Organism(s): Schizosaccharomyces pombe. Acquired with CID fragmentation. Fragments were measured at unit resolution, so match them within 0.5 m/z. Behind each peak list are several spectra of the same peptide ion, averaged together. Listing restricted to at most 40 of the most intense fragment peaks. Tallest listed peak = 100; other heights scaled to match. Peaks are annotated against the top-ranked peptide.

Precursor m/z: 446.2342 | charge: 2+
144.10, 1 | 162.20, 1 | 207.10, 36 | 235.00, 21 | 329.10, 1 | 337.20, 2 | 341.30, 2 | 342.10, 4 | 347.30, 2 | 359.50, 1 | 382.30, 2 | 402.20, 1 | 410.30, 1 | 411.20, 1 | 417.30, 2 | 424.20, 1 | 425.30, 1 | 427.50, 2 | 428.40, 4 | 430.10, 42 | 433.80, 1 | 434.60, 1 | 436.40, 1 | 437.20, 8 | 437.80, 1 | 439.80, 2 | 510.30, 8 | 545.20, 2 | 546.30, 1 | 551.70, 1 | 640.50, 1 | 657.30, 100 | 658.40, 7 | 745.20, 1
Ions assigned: 347.30 y3, 510.30 y4, 657.30 y5, 235.00 b2, 382.30 b3, 207.10 a2, 437.20 precursor-H2O²⁺
Sequence: SFFYISK, 98%
Mods: none; Elemental formula: C45H62N8O11; Calculated monoisotopic mass: 890.4538 Da; Share of listed intensity explained: 67%; Species: Schizosaccharomyces pombe